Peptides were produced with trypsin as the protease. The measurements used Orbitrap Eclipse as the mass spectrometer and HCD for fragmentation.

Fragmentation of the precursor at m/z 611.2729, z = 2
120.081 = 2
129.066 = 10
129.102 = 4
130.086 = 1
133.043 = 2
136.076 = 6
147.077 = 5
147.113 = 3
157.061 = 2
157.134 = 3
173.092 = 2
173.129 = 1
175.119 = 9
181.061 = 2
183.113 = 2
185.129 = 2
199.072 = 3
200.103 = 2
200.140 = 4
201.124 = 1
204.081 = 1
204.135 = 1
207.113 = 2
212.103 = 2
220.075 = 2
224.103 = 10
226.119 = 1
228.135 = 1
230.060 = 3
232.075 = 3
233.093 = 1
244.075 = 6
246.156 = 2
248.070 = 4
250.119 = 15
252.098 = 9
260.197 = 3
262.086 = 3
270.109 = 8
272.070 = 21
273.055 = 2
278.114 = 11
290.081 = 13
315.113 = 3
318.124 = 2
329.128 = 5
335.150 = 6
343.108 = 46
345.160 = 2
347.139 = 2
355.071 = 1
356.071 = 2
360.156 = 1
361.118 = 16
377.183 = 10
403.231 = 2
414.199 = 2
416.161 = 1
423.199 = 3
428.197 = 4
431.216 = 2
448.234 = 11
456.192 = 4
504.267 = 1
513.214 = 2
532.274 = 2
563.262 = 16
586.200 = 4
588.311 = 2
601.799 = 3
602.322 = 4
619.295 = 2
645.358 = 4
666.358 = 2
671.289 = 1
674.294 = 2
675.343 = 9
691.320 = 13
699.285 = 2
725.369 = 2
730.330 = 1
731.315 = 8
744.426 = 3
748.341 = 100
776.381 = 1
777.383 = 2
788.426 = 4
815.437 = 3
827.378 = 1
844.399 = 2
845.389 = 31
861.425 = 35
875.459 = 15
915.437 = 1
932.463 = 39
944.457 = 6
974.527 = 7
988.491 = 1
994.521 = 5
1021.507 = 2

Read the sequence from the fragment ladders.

The neutral mass calculated from the precursor m/z 611.2729 and charge 2+ is 1220.531 Da.

y series | from C-terminus | start H2O + H+ (19.018):
y1 175.119: +156.101 = R
y2 335.150: +160.031 = C(+57.02)
y3 448.234: +113.084 = L/I
y4 563.262: +115.028 = D
y5 691.320: +128.058 = Q
y6 748.341: +57.021 = G
y7 861.425: +113.084 = L/I
y8 932.463: +71.038 = A
From the final y ion to the whole peptide (MH+): 289.08 = a gap, perhaps C(+57.02) + E

b ions in order from the N-terminus, measured from a proton (1.007):
b2 290.081: +289.074 = a gap, perhaps C(+57.02) + E
b3 361.118: +71.037 = A

From these steps alone: [289.074 Da]ALGQDLC(+57.02)R. Read L as L or I.

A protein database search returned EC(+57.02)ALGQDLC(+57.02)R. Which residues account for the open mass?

EC(+57.02) accounts for the 289.074 gap (calc. 289.073).
Peptide mass: 1220.528 Da (calculated).

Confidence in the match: very high
Peak assignments: 748.341: y6, 343.108: b3-H2O, 932.463: y8, 861.425: y7, 272.070: b2-H2O, 361.118: b3, 563.262: y4, 290.081: b2, 691.320: y5, 448.234: y3, 175.119: y1, 731.315: y6-NH3, 335.150: y2, 456.192: b4-H2O, 157.134: int AL-CO, 262.086: a2, 232.075: int C(+57.02)A, 431.216: y7++, 133.043: immonium C(cam), 513.214: b5-H2O, 674.294: y5-NH3, 318.124: y2-NH3, 345.160: int C(+57.02)AL, 844.399: y7-NH3, 414.199: int LGQD, 185.129: int AL, 204.081: int C(+57.02)A-CO, 730.330: y6-H2O, 915.437: y8-NH3
Likely interfering peptide: NYVPEDEDLK, 2+, precursor 611.29. Ions: 147.113: y1, 260.197: y2, 278.114: b2, 377.183: b3, 504.267: y4, 619.295: y5, 845.389: y7, 944.457: y8